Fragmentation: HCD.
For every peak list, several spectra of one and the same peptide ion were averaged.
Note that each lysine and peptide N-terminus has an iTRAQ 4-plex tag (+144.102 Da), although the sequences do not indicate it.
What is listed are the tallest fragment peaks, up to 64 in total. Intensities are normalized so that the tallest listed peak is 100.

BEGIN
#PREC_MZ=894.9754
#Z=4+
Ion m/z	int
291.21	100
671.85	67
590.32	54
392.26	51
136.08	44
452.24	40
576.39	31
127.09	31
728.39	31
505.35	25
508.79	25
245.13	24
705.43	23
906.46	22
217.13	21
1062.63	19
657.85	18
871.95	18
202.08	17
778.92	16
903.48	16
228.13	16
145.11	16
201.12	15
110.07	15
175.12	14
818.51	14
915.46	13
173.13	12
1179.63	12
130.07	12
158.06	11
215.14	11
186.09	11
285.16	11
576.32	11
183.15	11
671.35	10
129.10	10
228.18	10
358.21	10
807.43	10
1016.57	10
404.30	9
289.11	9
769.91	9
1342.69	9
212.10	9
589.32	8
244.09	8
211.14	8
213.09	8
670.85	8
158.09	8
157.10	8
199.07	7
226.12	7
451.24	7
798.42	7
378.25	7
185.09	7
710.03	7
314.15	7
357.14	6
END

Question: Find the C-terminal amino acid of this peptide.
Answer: Lysine, K.

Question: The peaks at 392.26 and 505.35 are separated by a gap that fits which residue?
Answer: A gap of 113.09 fits leucine or isoleucine (L/I), residue mass 113.08.

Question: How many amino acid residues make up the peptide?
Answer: Residue count: 28.

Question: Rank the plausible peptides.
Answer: ENQKDIYYITGESINAVSNSPFLEALTK [0.99]

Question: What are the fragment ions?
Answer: Y immonium at 136.08, whole tag at 145.11, internal SP-CO at 157.10, internal NA-CO at 158.09, internal SI-CO at 173.13, internal SP at 185.09, internal NA at 186.09, internal SI at 201.12, internal SN at 202.08, internal IT at 215.14, internal PF-CO at 217.13, internal IN at 228.13, internal PF at 245.13, internal NAV at 285.16, internal SNS at 289.11, y1+ at 291.21, internal PFL at 358.21, y2+ at 392.26, b5++ at 452.24, y3+ at 505.35, b6++ at 508.79, y4+ at 576.39, b7++ at 590.32, b8++ at 671.85, y5+ at 705.43, b9++ at 728.39, b10-H2O++ at 769.91, b10++ at 778.92, b11-H2O++ at 798.42, b11++ at 807.43, y6+ at 818.51, b12++ at 871.95, b5+ at 903.48, b13-H2O++ at 906.46, b13++ at 915.46, b6+ at 1016.57, y8+ at 1062.63, b7+ at 1179.63, b8+ at 1342.69

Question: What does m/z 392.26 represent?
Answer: Assignment for m/z 392.26: y2+, i.e. the last 2 residues (TK), charge 1+.

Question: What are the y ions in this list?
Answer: y1, y2, y3, y4, y5, y6 and y8.

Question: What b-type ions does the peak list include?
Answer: b5, b6, b7, b8, b9, b10, b11, b12 and b13.